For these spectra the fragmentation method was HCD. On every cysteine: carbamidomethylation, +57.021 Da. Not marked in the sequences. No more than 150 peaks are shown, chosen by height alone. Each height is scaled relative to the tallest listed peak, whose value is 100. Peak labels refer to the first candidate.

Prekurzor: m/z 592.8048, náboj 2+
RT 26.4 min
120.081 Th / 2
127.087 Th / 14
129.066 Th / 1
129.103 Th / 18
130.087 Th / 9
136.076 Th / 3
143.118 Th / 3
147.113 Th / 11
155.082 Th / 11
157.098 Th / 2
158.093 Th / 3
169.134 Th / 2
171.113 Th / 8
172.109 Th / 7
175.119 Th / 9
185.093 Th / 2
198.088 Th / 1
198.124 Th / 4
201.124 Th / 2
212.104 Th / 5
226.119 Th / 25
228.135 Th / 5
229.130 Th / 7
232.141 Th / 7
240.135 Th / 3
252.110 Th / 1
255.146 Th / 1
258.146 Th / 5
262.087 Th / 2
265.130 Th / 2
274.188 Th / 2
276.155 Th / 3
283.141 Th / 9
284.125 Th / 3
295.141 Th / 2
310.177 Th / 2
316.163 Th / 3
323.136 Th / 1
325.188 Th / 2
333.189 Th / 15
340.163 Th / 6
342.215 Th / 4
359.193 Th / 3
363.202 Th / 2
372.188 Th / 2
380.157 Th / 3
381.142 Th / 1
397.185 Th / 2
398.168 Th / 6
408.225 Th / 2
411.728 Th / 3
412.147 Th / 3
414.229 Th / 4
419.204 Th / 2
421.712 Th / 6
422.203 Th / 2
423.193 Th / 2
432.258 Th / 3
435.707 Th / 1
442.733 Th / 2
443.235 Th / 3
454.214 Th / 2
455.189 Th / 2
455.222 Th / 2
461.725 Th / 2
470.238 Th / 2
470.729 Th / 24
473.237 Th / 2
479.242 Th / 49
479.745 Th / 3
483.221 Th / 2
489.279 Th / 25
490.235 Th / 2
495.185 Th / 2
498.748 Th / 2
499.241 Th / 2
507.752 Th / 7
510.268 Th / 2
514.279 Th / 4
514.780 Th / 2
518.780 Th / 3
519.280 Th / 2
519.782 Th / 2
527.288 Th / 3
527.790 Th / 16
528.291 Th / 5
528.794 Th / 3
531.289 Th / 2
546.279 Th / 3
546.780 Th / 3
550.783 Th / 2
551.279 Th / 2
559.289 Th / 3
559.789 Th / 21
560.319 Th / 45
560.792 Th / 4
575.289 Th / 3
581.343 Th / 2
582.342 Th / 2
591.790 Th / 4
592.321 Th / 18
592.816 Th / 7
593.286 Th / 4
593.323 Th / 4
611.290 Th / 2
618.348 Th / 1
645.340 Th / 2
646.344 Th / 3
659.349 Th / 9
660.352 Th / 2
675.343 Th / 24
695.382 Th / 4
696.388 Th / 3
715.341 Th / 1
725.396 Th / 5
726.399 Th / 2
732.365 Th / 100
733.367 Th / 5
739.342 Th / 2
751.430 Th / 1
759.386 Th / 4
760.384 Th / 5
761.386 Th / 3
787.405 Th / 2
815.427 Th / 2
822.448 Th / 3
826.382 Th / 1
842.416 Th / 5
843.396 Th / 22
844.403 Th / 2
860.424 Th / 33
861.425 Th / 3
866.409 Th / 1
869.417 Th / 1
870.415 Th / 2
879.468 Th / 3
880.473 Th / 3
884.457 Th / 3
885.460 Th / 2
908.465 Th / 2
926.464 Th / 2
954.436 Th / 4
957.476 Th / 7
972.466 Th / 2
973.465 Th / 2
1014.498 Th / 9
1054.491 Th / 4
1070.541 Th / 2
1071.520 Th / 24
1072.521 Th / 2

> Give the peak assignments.
175.119: y_1 +R
232.141: y_2 +G
333.189: y_3 +T
432.258: y_4 +V
489.279: y_5 +G
560.319: y_6 +A
675.343: y_7 +D
732.365: y_8 +G
860.424: y_9 +Q
957.476: y_10 +P
479.242: y_10^2
1014.498: y_11 +G
507.752: y_11^2
1071.520: y_12 +G
171.113: b_2 +IG
228.135: b_3 +G
325.188: b_4 +P
510.268: b_6 +QG
158.093: y_1-NH3
316.163: y_3-NH3
715.341: y_8-NH3
842.416: y_9-H2O
843.396: y_9-NH3
421.712: y_9-H2O^2
422.203: y_9-NH3^2
470.238: y_10-H2O^2
470.729: y_10-NH3^2
498.748: y_11-H2O^2
499.241: y_11-NH3^2
1054.491: y_12-NH3
143.118: a_2
127.087: internal GP-CO
129.066: internal AG
129.103: internal GV-CO
155.082: internal GP
157.098: internal GV
198.124: internal PQ-CO
201.124: internal VT
212.104: internal GGP
226.119: internal PQ
240.135: internal GVT-H2O
258.146: internal GVT
283.141: internal GPQ
340.163: internal GGPQ
398.168: internal PQGD
479.745: y_10^2 M+1
733.367: y_8 M+1
844.403: y_9-NH3 M+1
861.425: y_9 M+1
1072.521: y_12 M+1

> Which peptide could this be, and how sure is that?
IGGPQGDAGVTGR
Est. probability: 0.99
Alternative assignments: none close

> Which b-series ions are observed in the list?
b2, b3, b4 and b6.

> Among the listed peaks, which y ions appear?
y1, y2, y3, y4, y5, y6, y7, y8, y9, y10, y11 and y12.